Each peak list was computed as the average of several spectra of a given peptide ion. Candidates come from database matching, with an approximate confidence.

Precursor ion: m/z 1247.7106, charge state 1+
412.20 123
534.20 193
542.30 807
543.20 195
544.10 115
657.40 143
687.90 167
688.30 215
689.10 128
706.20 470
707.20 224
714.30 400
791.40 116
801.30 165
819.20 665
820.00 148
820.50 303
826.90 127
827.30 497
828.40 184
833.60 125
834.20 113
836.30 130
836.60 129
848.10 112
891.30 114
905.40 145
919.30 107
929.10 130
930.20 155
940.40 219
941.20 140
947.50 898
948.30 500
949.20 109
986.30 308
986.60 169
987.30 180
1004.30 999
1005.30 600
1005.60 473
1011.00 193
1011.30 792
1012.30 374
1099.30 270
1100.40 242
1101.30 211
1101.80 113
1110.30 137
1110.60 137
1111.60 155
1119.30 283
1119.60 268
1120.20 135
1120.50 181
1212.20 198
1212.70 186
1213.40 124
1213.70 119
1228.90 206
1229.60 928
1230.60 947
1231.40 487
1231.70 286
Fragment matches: 542.30 -> y5, 714.30 -> y7 +GD, 827.30 -> y8 +L, 940.40 -> y9 +I, 1011.30 -> y10 +A, 1110.60 -> y11 +V, 534.20 -> b5, 706.20 -> b7 +GD, 819.20 -> b8 +L, 947.50 -> b9 +Q, 1004.30 -> b10 +G, 688.30 -> b7-H2O, 801.30 -> b8-H2O, 986.30 -> b10-H2O, 791.40 -> a8, 919.30 -> a9, 1229.60 -> prec-H2O, 543.20 -> y5 isotope, 707.20 -> b7 isotope, 828.40 -> y8 isotope, 1005.30 -> b10 isotope, 1012.30 -> y10 isotope
Best candidate: HVAILGDLQGPK, secure, 99%
Modified residues: none | Matched intensity: 52% | Backbone bonds with an ion: 9 of 11 | Protein: Pyruvate kinase II (pykA, P21599) | Residues: 64-75 | Taxon: Escherichia coli | Residues the ladder does not order: G6-D7, P11-K12

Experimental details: Sample from Escherichia coli. The fragmentation method was CID. Fragment tolerance: 0.5 m/z.